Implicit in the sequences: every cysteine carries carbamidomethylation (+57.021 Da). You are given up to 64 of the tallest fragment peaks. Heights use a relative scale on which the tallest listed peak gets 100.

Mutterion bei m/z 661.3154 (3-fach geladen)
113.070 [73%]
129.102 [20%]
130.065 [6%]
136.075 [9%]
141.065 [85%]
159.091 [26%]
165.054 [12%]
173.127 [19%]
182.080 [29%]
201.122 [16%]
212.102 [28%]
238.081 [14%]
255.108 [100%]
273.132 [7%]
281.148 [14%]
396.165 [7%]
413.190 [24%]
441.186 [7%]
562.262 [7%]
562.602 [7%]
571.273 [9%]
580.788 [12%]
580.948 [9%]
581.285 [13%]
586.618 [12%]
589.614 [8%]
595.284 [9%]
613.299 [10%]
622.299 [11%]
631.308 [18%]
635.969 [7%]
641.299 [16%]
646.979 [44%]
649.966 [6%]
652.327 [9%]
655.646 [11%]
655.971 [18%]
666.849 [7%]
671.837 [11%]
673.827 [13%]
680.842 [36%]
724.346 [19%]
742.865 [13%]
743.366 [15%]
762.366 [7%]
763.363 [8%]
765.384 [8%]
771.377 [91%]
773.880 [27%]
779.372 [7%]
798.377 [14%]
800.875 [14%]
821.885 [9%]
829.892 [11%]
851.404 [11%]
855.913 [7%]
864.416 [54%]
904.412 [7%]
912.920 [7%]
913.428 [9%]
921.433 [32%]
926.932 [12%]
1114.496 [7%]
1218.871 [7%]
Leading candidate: (+43.01)-PNWGGGKKCGVCQKTVY
Assignment confidence: confident, 99%
Lower-ranked matches: none
Elemental formula: C85H132N26O25S2
Theoretical neutral mass: 1980.9298 Da
Explained intensity: 58%
Protein: Cysteine and glycine-rich protein 1 (CSRP1, P21291)
Observed mass: 1980.924 Da
Explained peaks:
113.070 [73%] a1+
129.102 [20%] n/a
130.065 [6%] n/a
136.075 [9%] Y immonium
141.065 [85%] b1+
159.091 [26%] W immonium
165.054 [12%] n/a
173.127 [19%] int. TV-CO
182.080 [29%] y1+
201.122 [16%] int. TV
212.102 [28%] n/a
238.081 [14%] b2-NH3+
255.108 [100%] b2+
273.132 [7%] n/a
281.148 [14%] y2+
396.165 [7%] n/a
413.190 [24%] a3+
441.186 [7%] b3+
562.262 [7%] n/a
562.602 [7%] n/a
571.273 [9%] n/a
580.788 [12%] n/a
580.948 [9%] n/a
581.285 [13%] n/a
586.618 [12%] n/a
589.614 [8%] n/a
595.284 [9%] n/a
613.299 [10%] n/a
622.299 [11%] n/a
631.308 [18%] n/a
635.969 [7%] n/a
641.299 [16%] n/a
646.979 [44%] n/a
649.966 [6%] n/a
652.327 [9%] n/a
655.646 [11%] n/a
655.971 [18%] n/a
666.849 [7%] n/a
671.837 [11%] n/a
673.827 [13%] n/a
680.842 [36%] n/a
724.346 [19%] n/a
742.865 [13%] y13++
743.366 [15%] y13++ isotope
762.366 [7%] y14-H2O++
763.363 [8%] n/a
765.384 [8%] n/a
771.377 [91%] y14++
773.880 [27%] n/a
779.372 [7%] n/a
798.377 [14%] y6+
800.875 [14%] b14++
821.885 [9%] n/a
829.892 [11%] n/a
851.404 [11%] b15++
855.913 [7%] n/a
864.416 [54%] y15++
904.412 [7%] n/a
912.920 [7%] y16-NH3++
913.428 [9%] y16-NH3++ isotope
921.433 [32%] y16++
926.932 [12%] n/a
1114.496 [7%] y9+
1218.871 [7%] n/a

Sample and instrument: Biological source: Homo sapiens. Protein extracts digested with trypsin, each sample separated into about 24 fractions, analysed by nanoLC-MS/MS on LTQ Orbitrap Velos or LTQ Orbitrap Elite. For these spectra the fragmentation method was HCD.